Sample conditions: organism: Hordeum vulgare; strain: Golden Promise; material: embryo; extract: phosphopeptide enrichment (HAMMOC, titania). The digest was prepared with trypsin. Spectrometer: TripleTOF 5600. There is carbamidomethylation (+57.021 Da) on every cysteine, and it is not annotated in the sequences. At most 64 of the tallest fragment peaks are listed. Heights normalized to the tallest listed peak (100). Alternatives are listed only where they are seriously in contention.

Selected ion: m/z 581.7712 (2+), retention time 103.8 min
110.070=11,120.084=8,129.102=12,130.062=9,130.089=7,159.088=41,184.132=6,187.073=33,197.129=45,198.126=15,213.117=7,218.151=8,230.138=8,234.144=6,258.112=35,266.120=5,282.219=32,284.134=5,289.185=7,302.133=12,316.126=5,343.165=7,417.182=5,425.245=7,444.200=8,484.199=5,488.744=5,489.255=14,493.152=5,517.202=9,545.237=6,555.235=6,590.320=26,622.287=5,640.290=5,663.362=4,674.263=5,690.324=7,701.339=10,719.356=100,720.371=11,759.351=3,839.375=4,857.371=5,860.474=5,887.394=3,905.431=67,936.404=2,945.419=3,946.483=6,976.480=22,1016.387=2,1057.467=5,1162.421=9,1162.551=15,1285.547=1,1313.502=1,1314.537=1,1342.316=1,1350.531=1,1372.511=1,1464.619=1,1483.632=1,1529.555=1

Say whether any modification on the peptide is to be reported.
No.

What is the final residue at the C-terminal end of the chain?
Lysine, i.e. K.

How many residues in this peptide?
Its length is 11 residues.

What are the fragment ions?
218.151: y2 +AK, 289.185: y3 +A, 590.320: y6 +TAE, 719.356: y7 +E, 905.431: y8 +W, 976.480: y9 +A, 488.744: y9++, 187.073: b2 +DA, 258.112: b3 +A, 129.102: y1-H2O, 130.089: y1-NH3, 701.339: y7-H2O, 1162.551: p, 343.165: AEAA internal, 417.182: WET internal

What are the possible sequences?
DAAWETAEAAK, probability 99%

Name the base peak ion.
The signal at m/z 719.356 is annotated y7: the last 7 residues (ETAEAAK), charge 1+.